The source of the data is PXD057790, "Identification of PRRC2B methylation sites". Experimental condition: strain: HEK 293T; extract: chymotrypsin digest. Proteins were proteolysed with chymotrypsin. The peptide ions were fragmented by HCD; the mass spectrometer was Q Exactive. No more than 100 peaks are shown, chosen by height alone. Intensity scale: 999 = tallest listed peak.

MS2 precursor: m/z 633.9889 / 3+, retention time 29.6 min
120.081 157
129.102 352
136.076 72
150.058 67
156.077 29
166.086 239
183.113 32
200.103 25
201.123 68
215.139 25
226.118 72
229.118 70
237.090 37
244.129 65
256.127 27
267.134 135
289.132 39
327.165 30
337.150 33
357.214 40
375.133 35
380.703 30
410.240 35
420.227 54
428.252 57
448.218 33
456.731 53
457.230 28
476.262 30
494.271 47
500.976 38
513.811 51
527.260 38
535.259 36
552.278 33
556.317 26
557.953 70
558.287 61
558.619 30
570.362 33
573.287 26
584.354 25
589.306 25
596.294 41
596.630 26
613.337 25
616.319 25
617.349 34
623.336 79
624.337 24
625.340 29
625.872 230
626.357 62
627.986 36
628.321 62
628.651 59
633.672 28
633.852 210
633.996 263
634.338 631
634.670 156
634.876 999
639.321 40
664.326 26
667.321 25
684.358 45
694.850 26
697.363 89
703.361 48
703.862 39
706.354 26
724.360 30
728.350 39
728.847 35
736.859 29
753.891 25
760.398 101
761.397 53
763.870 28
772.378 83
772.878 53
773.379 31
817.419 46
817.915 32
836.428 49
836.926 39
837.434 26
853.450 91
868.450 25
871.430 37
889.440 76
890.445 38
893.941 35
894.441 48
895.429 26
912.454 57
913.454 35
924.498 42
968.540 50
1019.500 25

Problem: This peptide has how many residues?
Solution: The peptide has 16 residues.

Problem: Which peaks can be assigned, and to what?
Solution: 166.086 y1 +F; 267.134 y2 +T; 623.336 y5 +KVE; 760.398 y6 +H; 380.703 y6++; 889.440 y7 +E; 736.859 y12++; 772.378 y13++ +A; 836.428 y14++ +K; 557.953 y14+++; 893.941 y15++ +D; 596.294 y15+++; 229.118 b2 +LD; 357.214 b3 +K; 428.252 b4 +A; 912.454 b8; 456.731 b8++; 639.321 b11++ +VEH; 703.361 b12++ +K; 817.419 b14++ +VE; 871.430 y7-H2O; 728.350 y12-NH3++; 763.870 y13-NH3++; 410.240 b4-H2O; 894.441 b8-H2O; 895.429 b8-NH3; 448.218 b8-NH3++; 694.850 b12-NH3++; 201.123 a2; 627.986 prec-H2O+++; 628.321 prec-NH3+++; 200.103 internal AQ; 244.129 internal DK; 494.271 internal VEHK; 120.081 imm(F); 457.230 b8++ isotope; 558.287 y14+++ isotope; 558.619 y14+++ 2nd isotope; 596.630 y15+++ isotope; 624.337 y5 isotope; 628.651 prec-NH3+++ isotope; 703.862 b12++ isotope; 728.847 y12-NH3++ isotope; 761.397 y6 isotope; 772.878 y13++ isotope; 773.379 y13++ 2nd isotope; 817.915 b14++ isotope; 836.926 y14++ isotope; 837.434 y14++ 2nd isotope; 890.445 y7 isotope; 913.454 b8 isotope

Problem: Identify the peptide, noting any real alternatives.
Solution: LDKAQQNNVEHKVETF
Confidence: 0.99
Lower-ranked matches: none in contention